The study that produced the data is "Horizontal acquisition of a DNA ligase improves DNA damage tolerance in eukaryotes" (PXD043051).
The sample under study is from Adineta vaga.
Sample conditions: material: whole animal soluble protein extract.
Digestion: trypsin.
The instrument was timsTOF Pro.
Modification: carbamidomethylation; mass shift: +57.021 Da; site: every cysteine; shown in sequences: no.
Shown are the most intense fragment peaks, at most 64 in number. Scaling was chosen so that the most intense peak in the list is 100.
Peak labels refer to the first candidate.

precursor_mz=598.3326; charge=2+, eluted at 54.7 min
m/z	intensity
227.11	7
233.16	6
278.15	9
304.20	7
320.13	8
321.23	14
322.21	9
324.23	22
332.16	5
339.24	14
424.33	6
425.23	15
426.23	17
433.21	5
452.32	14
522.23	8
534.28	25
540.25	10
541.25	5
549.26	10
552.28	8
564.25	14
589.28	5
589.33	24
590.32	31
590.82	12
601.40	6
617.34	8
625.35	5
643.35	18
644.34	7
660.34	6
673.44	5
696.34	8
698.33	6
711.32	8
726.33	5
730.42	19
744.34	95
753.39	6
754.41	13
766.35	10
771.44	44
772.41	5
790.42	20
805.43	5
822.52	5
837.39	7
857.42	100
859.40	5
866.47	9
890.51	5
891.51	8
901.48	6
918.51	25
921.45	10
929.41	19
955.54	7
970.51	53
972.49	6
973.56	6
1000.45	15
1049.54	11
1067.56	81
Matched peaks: 278.15 = y2 +MK, 425.23 = y3 +F, 540.25 = y4 +D, 744.34 = y6 +FG, 857.42 = y7 +I, 970.51 = y8 +I, 1067.56 = y9 +P, 534.28 = y9^2, 339.24 = b3 +KPI, 452.32 = b4 +I, 771.44 = b7 +FGD, 918.51 = b8 +F, 1049.54 = b9 +M, 522.23 = y4-H2O, 726.33 = y6-H2O, 321.23 = b3-H2O, 322.21 = b3-NH3, 754.41 = b7-NH3, 901.48 = b8-NH3, 890.51 = a8, 589.33 = precursor-H2O^2, 320.13 = int FGD, 324.23 = int PII, 433.21 = int IFGD, 643.35 = int PIIFGD
Candidate peptides:
- KPIIFGDFMK [confident]
PTMs: none; Theoretical neutral mass: 1194.6471 Da; Cleavages seen: 8 of 9; Stretches of unproven order: F5-G6